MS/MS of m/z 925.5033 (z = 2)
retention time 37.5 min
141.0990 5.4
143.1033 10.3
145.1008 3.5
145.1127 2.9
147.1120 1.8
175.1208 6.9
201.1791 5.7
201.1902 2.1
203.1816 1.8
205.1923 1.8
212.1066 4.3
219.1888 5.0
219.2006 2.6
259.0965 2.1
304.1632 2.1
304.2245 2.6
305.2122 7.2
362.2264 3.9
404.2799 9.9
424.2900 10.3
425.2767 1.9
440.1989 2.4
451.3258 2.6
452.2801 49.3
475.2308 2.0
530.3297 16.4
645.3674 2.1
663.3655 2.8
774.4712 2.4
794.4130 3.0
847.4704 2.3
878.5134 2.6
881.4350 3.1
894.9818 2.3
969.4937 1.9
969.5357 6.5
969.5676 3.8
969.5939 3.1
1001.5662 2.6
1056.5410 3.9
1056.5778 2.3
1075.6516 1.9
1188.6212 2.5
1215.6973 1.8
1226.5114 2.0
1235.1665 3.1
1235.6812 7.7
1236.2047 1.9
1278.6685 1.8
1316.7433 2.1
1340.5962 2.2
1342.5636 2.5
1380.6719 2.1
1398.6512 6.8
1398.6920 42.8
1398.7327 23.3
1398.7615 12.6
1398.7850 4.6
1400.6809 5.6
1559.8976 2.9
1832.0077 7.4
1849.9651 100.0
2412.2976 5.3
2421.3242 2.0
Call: [+304.2054]-FPNMSPGAVDLLER (0.99)
PTMs: an iTRAQ 8-plex tag on the N-terminus; Chemical formula: C75[13C]7H132N21[15N]O24S; Calculated monoisotopic mass: 1848.9711 Da; Precursor mass error: +11.3 ppm; Explained intensity: 57%; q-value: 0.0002; Measured neutral mass: 1848.992 Da
Fragment annotation: 1849.9651: p | 452.2801: b1 | 1398.6920: y13 | 530.3297: y4 | 424.2900: a1 | 305.2122: cleaved tag | 175.1208: y1 | 969.5357: y9 | 881.4350: b5 | 794.4130: b4 | 663.3655: b3 | 1188.6212: b9-NH3 | 1056.5778: y10 | 304.1632: y2 | 645.3674: y5 | 1380.6719: y13-H2O

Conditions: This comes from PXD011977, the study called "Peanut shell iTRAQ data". Species sampled: Arachis hypogaea. Enzyme used for proteolysis: trypsin. Which instrument? TripleTOF 5600.